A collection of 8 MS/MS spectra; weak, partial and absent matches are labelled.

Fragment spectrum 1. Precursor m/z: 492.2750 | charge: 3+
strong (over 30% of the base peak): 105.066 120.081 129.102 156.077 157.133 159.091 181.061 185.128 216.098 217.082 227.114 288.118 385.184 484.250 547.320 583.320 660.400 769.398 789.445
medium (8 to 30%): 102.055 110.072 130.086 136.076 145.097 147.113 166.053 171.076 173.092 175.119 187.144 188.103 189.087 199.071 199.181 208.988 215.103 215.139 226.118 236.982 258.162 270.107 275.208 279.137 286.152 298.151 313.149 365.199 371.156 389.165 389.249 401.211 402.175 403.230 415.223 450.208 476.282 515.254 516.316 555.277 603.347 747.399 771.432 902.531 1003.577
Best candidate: LATDATLELASNKK
How sure: very high, 99%
Observed mass: 1473.803 Da
Explained peaks:
147.113	y1
275.208	y2
389.249	y3
476.282	y4
547.320	y5
660.400	y6
789.445	y7
902.531	y8
1003.577	y9
185.128	b2
129.102	y1-H2O
130.086	y1-NH3
771.432	y7-H2O
555.277	b6-H2O
157.133	a2
270.107	int(ATD-H2O)
288.118	int(ATD)
389.165	int(TDAT)
401.211	int(ASNK)
102.055	immonium E

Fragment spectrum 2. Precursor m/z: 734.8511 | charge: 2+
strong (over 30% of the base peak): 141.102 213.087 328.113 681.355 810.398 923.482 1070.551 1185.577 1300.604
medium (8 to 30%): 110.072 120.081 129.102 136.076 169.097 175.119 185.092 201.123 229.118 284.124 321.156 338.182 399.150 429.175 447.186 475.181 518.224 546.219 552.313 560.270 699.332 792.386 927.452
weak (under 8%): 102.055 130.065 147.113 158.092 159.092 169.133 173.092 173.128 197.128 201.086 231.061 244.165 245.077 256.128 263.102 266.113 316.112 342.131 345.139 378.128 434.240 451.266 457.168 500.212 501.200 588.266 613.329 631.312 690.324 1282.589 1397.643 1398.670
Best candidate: APDDFIEETLYR
How sure: very high, 99%
Observed mass: 1467.688 Da
Explained peaks:
175.119	y1
338.182	y2
451.266	y3
552.313	y4
681.355	y5
810.398	y6
923.482	y7
1070.551	y8
1185.577	y9
1300.604	y10
699.332	y11++
169.097	b2
284.124	b3
399.150	b4
546.219	b5
158.092	y1-NH3
321.156	y2-NH3
434.240	y3-NH3
792.386	y6-H2O
1282.589	y10-H2O
690.324	y11-H2O++
266.113	b3-H2O
141.102	a2
256.128	a3
518.224	a5
185.092	int(PD-CO)
213.087	int(PD)
231.061	int(DD)
263.102	int(DF)
328.113	int(PDD)
378.128	int(DDF)
475.181	int(PDDF)
588.266	int(PDDFI)
102.055	immonium E
120.081	immonium F
136.076	immonium Y

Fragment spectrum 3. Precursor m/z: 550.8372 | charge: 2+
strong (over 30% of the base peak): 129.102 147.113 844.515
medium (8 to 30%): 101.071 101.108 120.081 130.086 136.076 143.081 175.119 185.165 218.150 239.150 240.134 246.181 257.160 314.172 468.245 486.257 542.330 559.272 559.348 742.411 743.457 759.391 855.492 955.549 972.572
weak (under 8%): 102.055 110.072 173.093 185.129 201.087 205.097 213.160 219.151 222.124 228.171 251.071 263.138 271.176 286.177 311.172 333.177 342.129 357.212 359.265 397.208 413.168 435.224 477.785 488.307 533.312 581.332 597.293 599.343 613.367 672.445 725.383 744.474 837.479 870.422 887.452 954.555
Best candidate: LTAAQKELVK
How sure: low, 60%
Not ruled out: LTAAQKEVLK (very low, 15%); KENEKLLVK (very low, 10%); another sequence or form (very low, 15%)
Observed mass: 1099.660 Da
Explained peaks (top candidate):
147.113	y1
246.181	y2
359.265	y3
488.307	y4
286.177	b3
357.212	b4
613.367	b6
742.411	b7
855.492	b8
954.555	b9
477.785	b9++
129.102	y1-H2O
130.086	y1-NH3
228.171	y2-H2O
468.245	b5-NH3
725.383	b7-NH3
837.479	b8-H2O
101.071	immonium Q
101.108	immonium K
102.055	immonium E

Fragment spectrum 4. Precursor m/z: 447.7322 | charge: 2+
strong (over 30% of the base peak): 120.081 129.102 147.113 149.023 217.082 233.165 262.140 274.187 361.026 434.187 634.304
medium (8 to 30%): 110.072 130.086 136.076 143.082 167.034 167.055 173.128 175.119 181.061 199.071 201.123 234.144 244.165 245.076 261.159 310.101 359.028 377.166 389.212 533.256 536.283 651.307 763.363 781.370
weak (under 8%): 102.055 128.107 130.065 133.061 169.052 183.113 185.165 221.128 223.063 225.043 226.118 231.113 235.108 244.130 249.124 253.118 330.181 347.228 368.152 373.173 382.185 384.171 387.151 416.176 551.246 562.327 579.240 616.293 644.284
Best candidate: IFTVGDDK
How sure: very high, 99%
Observed mass: 893.450 Da
Explained peaks:
147.113	y1
262.140	y2
377.166	y3
434.187	y4
533.256	y5
634.304	y6
781.370	y7
261.159	b2
129.102	y1-H2O
130.086	y1-NH3
244.130	y2-H2O
416.176	y4-H2O
616.293	y6-H2O
763.363	y7-H2O
382.185	y7-H2O++
233.165	a2
173.128	int(TV-CO)
183.113	int(TV-H2O)
201.123	int(TV)
221.128	int(FT-CO)
231.113	int(FT-H2O)
249.124	int(FT)
373.173	int(TVGD)
387.151	int(VGDD)
120.081	immonium F

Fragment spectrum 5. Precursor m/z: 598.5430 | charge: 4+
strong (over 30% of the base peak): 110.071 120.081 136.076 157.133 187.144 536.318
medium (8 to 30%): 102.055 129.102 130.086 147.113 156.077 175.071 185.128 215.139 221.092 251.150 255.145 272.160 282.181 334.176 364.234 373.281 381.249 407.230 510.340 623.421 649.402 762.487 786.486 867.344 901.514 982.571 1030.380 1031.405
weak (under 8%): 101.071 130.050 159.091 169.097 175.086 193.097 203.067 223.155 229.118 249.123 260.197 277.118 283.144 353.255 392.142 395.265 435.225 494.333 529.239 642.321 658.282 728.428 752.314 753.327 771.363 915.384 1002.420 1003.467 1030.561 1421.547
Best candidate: ALDSSYREEYFEDYLHLLK
How sure: very high, 99%
Observed mass: 2390.143 Da
Explained peaks:
147.113	y1
260.197	y2
373.281	y3
187.144	y3++
510.340	y4
623.421	y5
786.486	y6
901.514	y7
1030.561	y8
185.128	b2
129.102	y1-H2O
130.086	y1-NH3
157.133	a2
272.160	a3
175.071	int(SS)
203.067	int(DS)
223.155	int(LH-CO)
229.118	int(LD)
249.123	int(FE-CO)
251.150	int(LH)
277.118	int(FE)
364.234	int(LHL)
392.142	int(FED)
529.239	int(DYLH)
102.055	immonium E
110.071	immonium H
120.081	immonium F
136.076	immonium Y

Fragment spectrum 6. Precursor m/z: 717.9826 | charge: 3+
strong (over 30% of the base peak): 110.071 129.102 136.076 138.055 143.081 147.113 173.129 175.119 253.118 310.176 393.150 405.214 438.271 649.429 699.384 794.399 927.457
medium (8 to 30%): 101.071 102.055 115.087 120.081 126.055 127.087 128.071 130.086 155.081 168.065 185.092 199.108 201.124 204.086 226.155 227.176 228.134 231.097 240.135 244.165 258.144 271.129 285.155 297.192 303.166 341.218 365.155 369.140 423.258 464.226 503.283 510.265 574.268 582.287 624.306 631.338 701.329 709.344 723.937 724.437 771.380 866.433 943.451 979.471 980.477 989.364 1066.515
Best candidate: EKDDEEDAGPSNAYQNLEK
How sure: high, 90%
Observed mass: 2150.926 Da
Explained peaks:
147.113	y1
503.283	y4
631.338	y5
794.399	y6
979.471	y8
1066.515	y9
582.287	y10++
258.144	b2
989.364	b9
129.102	y1-H2O
130.086	y1-NH3
240.135	b2-H2O
102.055	a1
101.071	immonium Q
136.076	immonium Y
980.477	y8 iso1

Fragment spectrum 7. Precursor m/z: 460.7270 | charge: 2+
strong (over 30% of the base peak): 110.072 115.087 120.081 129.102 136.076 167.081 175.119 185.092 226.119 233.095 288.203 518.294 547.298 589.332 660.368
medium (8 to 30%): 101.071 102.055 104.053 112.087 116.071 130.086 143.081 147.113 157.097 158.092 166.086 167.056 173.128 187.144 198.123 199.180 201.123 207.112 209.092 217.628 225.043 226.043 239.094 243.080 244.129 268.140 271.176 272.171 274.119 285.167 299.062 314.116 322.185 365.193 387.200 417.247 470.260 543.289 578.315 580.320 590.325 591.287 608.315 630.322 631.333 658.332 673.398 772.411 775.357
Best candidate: EMAATEIR
How sure: very high, 99%
Observed mass: 919.439 Da
Explained peaks:
175.119	y1
288.203	y2
417.247	y3
518.294	y4
589.332	y5
660.368	y6
158.092	y1-NH3
271.176	y2-NH3
387.200	y7-H2O++
243.080	b2-H2O
314.116	b3-H2O
102.055	a1
233.095	a2
226.119	int(AAT-H2O)
244.129	int(AAT)
104.053	immonium M
112.087	immonium R-NH3

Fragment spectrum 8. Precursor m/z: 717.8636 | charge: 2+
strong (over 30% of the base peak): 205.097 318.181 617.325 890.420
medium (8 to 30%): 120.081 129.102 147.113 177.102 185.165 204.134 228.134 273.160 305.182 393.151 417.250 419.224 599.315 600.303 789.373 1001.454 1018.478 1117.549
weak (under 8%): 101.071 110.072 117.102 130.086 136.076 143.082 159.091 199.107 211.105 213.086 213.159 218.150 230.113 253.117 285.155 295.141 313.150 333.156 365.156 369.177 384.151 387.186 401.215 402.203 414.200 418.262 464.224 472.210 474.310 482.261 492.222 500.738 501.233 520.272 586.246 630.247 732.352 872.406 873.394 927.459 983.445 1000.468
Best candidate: GFIVQTGDPTNTGK
How sure: very high, 99%
Observed mass: 1433.713 Da
Explained peaks:
147.113	y1
204.134	y2
305.182	y3
419.224	y4
520.272	y5
617.325	y6
732.352	y7
789.373	y8
890.420	y9
1018.478	y10
1117.549	y11
205.097	b2
318.181	b3
417.250	b4
129.102	y1-H2O
130.086	y1-NH3
401.215	y4-H2O
599.315	y6-H2O
600.303	y6-NH3
872.406	y9-H2O
873.394	y9-NH3
1000.468	y10-H2O
1001.454	y10-NH3
500.738	y10-H2O++
501.233	y10-NH3++
177.102	a2
185.165	int(IV-CO)
199.107	int(PT)
213.086	int(DP)
213.159	int(IV)
228.134	int(VQ)
230.113	int(QT)
295.141	int(PTN-H2O)
313.150	int(PTN)
414.200	int(PTNT)
101.071	immonium Q
120.081	immonium F

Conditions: The sample is from Drosophila melanogaster. Enzyme: trypsin. Precursors were fragmented using HCD; instrument: Q Exactive.